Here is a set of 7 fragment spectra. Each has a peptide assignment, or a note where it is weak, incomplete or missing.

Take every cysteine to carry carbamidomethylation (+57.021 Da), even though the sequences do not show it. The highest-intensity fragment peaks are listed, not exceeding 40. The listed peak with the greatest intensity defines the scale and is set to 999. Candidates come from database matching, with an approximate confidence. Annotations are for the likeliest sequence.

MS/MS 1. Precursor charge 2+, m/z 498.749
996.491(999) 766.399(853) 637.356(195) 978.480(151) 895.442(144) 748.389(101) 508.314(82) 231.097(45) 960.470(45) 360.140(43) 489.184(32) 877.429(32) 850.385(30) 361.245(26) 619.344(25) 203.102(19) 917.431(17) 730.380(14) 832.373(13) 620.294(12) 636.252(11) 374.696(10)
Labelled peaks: y2+ +K(+86.04)K (361.245), y3+ +F (508.314), y4+ +E (637.356), y5+ +E (766.399), y6+ +E (895.442), b2+ +TE (231.097), b3+ +E (360.140), b4+ +E (489.184), b5+ +F (636.252), b6+ +K(+86.04) (850.385), y4-H2O+ (619.344), y5-H2O+ (748.389), y5-H2O++ (374.696), y6-H2O+ (877.429), b6-H2O+ (832.373), a2+ (203.102), p+ (996.491), internal-EEFK(+86.04) (620.294)
Best candidate: TEEEFK(+86.04)K (90%)

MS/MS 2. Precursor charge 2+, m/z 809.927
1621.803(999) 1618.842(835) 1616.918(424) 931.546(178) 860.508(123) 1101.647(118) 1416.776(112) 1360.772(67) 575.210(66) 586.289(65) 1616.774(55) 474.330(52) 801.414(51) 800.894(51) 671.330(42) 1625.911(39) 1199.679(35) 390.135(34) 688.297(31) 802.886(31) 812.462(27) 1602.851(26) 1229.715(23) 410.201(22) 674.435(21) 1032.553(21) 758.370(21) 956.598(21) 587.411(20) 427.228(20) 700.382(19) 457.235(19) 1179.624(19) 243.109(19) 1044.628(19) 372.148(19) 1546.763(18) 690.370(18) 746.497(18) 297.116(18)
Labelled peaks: y3+ +LK(+86.04)K (474.330), y4+ +L (587.411), y5+ +S (674.435), y7+ +DA (860.508), y8+ +A (931.546), y9+ +L (1044.628), y10+ +G (1101.647), y11+ +Q (1229.715), b3+ +MEE (390.135), b5+ +QG (575.210), b6+ +L (688.297), p-NH3++ (801.414), p+ (1618.842)
Best candidate: MEEQGLADASLLK(+86.04)K (80%); else MEEQGLADASLLKK(+86.04) (10%)
The site of the modification is ambiguous.

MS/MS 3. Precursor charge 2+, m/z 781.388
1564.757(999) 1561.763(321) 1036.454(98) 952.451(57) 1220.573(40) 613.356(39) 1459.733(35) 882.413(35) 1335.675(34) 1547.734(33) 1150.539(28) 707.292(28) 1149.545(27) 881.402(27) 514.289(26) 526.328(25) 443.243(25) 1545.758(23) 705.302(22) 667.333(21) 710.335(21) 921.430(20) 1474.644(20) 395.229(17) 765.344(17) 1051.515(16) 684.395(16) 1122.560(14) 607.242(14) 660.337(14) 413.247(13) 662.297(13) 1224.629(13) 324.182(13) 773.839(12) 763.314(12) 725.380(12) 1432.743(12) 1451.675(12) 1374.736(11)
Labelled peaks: y6+ (707.292), y7+ +K(+86.04) (921.430), y8+ +D (1036.454), y9+ +I (1149.545), y10+ +A (1220.573), y11++ +L (667.333), y12+ +V (1432.743), b4+ (413.247), b5+ +I (526.328), b4-H2O+ (395.229), y9+ M+1 (1150.539)
Best candidate: EVLAIDK(+86.04)TDDSNR (40%)

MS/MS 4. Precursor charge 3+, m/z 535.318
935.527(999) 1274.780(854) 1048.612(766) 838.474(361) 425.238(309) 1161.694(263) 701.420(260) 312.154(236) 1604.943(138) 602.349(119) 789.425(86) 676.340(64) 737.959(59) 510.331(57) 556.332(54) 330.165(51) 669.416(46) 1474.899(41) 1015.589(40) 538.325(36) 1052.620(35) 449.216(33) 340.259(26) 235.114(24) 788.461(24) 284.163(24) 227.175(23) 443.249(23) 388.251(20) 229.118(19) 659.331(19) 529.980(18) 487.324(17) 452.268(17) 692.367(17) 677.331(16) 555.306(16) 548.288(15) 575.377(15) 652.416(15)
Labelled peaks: y3+ +QLK (388.251), y4+ +V (487.324), y5+ +D (602.349), y6+ +V (701.420), y7+ +H (838.474), y8+ +P (935.527), y9+ +L (1048.612), y10+ +I (1161.694), y11+ +L (1274.780), y12+ +K(+72.02) (1474.899), b2+ +EK(+72.02) (330.165), b3+ +L (443.249), b4+ +I (556.332), b5+ +L (669.416), b7++ +PH (452.268), b2-H2O+ (312.154), b3-H2O+ (425.238), b4-H2O+ (538.325), internal-LI (227.175), internal-LIL (340.259), internal-PHVD (449.216), internal-PHVDVQ (676.340)
Best candidate: EK(+72.02)LILPHVDVQLK (75%)

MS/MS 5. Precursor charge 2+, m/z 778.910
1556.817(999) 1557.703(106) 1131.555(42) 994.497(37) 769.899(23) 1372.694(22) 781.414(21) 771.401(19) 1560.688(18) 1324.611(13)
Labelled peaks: y7+ (994.497), y8+ +H (1131.555), y10+ +LQ (1372.694), p-H2O++ (769.899), p+ (1556.817)
Best candidate: ALLQHK(+86.04)NAEYQR (35%)

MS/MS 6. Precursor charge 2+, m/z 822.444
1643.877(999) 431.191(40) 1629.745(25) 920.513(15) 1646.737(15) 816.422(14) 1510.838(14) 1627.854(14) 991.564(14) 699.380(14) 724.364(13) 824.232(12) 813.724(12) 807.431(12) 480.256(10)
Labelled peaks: y7+ (724.364), b3+ +HQK(+86.04) (480.256), b6+ +VVE (807.431), b7+ +I (920.513), b8+ +A (991.564), b12++ (699.380), b13+ +L (1510.838), p+ (1643.877)
Best candidate: HQK(+86.04)VVEIAPATHLD (40%)

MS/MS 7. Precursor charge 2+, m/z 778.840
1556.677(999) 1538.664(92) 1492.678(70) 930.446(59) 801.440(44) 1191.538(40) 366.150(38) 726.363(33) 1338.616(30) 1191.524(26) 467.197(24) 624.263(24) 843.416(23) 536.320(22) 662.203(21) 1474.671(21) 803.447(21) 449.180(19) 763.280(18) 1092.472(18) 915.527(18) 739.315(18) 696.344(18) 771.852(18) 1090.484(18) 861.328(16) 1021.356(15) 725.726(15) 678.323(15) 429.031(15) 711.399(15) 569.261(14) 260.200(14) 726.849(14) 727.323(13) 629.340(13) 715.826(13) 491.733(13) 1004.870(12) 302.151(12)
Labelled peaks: y3+ +K(+86.04)FR (536.320), y4+ +C (696.344), y5+ +F (843.416), y6+ +S (930.446), y7+ +C (1090.484), y8+ +T (1191.524), y9+ +F (1338.616), b3+ +M(+15.99)AF (366.150), b4+ +T (467.197), b7+ +CSF (861.328), b8+ +C (1021.356), b3-CH4SO+ (302.151), b4-H2O+ (449.180), p+ (1556.677)
Best candidate: M(+15.99)AFTCSFCK(+86.04)FR (90%)

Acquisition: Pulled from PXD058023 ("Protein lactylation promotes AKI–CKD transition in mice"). The sample originates from Mus musculus. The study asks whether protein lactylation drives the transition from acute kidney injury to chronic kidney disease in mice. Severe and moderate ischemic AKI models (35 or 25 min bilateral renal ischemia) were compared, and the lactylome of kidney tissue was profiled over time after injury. The proteins had been digested by trypsin. The experiment used timsTOF Pro as its mass spectrometer. Charge deconvolution was applied to those fragments whose charge was readable.